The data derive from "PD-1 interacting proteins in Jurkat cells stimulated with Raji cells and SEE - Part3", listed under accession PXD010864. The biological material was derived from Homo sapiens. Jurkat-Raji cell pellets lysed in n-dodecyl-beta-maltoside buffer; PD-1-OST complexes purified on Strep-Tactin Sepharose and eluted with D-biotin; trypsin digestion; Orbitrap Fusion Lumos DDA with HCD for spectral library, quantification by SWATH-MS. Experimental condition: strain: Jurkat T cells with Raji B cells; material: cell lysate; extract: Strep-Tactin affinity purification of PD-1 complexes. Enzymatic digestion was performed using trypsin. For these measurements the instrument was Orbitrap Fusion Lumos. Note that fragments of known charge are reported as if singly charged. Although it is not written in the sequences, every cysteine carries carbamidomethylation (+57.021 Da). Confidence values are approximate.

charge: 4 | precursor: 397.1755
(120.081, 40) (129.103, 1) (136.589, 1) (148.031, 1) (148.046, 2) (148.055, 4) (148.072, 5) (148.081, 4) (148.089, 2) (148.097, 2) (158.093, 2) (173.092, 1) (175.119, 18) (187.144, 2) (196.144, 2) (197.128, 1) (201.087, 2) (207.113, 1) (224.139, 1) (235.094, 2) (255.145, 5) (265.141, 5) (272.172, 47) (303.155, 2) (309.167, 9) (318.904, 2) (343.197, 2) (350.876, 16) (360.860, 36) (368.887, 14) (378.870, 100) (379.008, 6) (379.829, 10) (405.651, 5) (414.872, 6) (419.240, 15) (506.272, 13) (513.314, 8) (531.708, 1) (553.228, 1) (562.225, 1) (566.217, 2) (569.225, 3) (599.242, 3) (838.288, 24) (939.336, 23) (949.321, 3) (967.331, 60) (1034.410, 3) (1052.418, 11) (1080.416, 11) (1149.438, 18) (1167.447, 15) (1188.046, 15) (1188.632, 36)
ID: AEAEAQAEELSFPR with a calcium ion in place of two protons (+37.947 Da) (unlocalised)
Confidence in the match: high, 90%
From protein: Pyruvate carboxylase, mitochondrial (PC, P11498)
Position in protein: 929-942
Protein's organism: Homo sapiens
Peak labels: 967.331 b9, 272.172 y2, 120.081 immonium F, 838.288 b8, 939.336 a9, 175.119 y1, 1149.438 b11-18, 1167.447 b11, 419.240 y3, 506.272 y4, 1052.418 a10, 1080.416 b10, 255.145 y2-17, 949.321 b9-18, 158.093 y1-17, 201.087 b2, 136.589 y2^2, 173.092 a2